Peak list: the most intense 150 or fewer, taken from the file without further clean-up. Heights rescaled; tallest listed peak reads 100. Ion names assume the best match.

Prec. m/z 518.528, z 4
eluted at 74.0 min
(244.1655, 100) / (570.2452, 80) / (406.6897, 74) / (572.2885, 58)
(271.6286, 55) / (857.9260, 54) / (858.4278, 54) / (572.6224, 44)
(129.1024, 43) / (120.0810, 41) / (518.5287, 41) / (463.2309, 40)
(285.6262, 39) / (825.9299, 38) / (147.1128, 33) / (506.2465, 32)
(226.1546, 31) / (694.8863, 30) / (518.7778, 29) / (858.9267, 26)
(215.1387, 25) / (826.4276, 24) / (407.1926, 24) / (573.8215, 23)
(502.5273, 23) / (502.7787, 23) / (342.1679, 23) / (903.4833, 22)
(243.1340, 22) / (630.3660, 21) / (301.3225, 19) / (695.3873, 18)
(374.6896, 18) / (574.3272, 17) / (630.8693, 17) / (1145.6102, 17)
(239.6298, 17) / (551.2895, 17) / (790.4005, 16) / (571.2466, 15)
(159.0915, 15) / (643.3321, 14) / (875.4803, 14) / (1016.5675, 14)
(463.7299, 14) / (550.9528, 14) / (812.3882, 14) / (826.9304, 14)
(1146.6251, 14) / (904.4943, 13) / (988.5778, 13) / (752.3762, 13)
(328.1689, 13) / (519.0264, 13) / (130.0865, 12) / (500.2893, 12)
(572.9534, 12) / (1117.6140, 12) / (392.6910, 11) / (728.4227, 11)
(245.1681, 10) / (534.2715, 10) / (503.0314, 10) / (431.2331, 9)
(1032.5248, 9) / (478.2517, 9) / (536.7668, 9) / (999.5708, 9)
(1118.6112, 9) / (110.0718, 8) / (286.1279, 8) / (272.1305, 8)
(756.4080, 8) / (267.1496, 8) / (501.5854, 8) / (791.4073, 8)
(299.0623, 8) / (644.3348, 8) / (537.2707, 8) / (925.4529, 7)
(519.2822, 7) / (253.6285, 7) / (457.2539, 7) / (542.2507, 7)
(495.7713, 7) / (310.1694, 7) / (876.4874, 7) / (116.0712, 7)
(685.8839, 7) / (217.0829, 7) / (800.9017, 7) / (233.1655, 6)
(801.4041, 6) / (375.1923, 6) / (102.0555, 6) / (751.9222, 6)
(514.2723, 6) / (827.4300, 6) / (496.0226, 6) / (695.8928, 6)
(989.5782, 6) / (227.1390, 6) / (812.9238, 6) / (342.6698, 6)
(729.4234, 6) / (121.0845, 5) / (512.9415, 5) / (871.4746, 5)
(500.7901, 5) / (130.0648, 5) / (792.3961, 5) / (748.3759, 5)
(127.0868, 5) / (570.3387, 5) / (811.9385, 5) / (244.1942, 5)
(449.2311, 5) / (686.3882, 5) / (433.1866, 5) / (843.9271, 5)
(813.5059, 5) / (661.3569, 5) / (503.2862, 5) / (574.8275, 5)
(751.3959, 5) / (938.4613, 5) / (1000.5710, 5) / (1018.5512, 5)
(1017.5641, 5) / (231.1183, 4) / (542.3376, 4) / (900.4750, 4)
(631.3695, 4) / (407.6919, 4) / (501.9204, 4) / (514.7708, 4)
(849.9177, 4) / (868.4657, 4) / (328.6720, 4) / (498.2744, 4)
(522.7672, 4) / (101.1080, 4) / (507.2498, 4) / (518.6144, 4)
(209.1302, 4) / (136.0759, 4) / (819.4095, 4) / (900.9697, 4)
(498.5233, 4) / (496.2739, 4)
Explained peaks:
m/z 147.1128: y1
m/z 244.1655: y2
m/z 999.5708: y8
m/z 500.2893: y8²⁺
m/z 573.8215: y9²⁺
m/z 630.3660: y10²⁺
m/z 694.8863: y11²⁺
m/z 433.1866: b3
m/z 570.2452: b4
m/z 285.6262: b4²⁺
m/z 342.1679: b5²⁺
m/z 406.6897: b6²⁺
m/z 925.4529: b7
m/z 463.2309: b7²⁺
m/z 536.7668: b8²⁺
m/z 800.9017: b12²⁺
m/z 534.2715: b12³⁺
m/z 857.9260: b13²⁺
m/z 572.2885: b13³⁺
m/z 129.1024: y1-H2O
m/z 130.0865: y1-NH3
m/z 226.1546: y2-H2O
m/z 227.1390: y2-NH3
m/z 685.8839: y11-H2O²⁺
m/z 875.4803: y14-H2O²⁺
m/z 506.2465: b4-CH4SO
m/z 748.3759: b6-CH4SO
m/z 792.3961: b12-NH3²⁺
m/z 542.2507: a4
m/z 502.5273: prec-CH4SO⁴⁺
m/z 514.2723: prec-NH3⁴⁺
m/z 518.5287: prec⁴⁺
m/z 215.1387: LE-CO internal
m/z 243.1340: LE internal
m/z 457.2539: SRVN internal
m/z 503.2862: LELF internal
m/z 101.1080: K immonium
m/z 102.0555: E immonium
m/z 110.0718: H immonium
m/z 120.0810: F immonium
m/z 159.0915: W immonium
m/z 121.0845: F immonium+i
m/z 245.1681: y2+i
m/z 286.1279: b4²⁺+i
m/z 342.6698: b5²⁺+i
m/z 407.1926: b6²⁺+i
m/z 407.6919: b6²⁺+2i
m/z 463.7299: b7²⁺+i
m/z 500.7901: y8²⁺+i
m/z 502.7787: prec-CH4SO⁴⁺+i
m/z 503.0314: prec-CH4SO⁴⁺+2i
m/z 507.2498: b4-CH4SO+i
m/z 518.7778: prec⁴⁺+i
m/z 519.0264: prec⁴⁺+2i
m/z 519.2822: prec⁴⁺+3i
m/z 537.2707: b8²⁺+i
m/z 571.2466: b4+i
m/z 572.6224: b13³⁺+i
m/z 572.9534: b13³⁺+2i
m/z 574.3272: y9²⁺+i
m/z 574.8275: y9²⁺+2i
m/z 630.8693: y10²⁺+i
m/z 631.3695: y10²⁺+2i
m/z 686.3882: y11-H2O²⁺+i
m/z 695.3873: y11²⁺+i
m/z 695.8928: y11²⁺+2i
m/z 801.4041: b12²⁺+i
m/z 858.4278: b13²⁺+i
m/z 858.9267: b13²⁺+2i
m/z 1000.5710: y8+i
Peptide matches:
* M(+15.99)REHLELFWSRVNIPK	very strong
Elemental formula: C94H147N27O24S
Monoisotopic mass: 2070.0833 Da
Bonds covered: 10 of 15
Precursor neutral mass: 2070.083 Da

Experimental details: Taxon: Mus musculus. Conditions of this sample: strain: C57BL/10J; extract: SDS lysate, MED FASP LysC and trypsin digest. The digestion used trypsin. MS instrument: Q Exactive HF | fragmentation: HCD.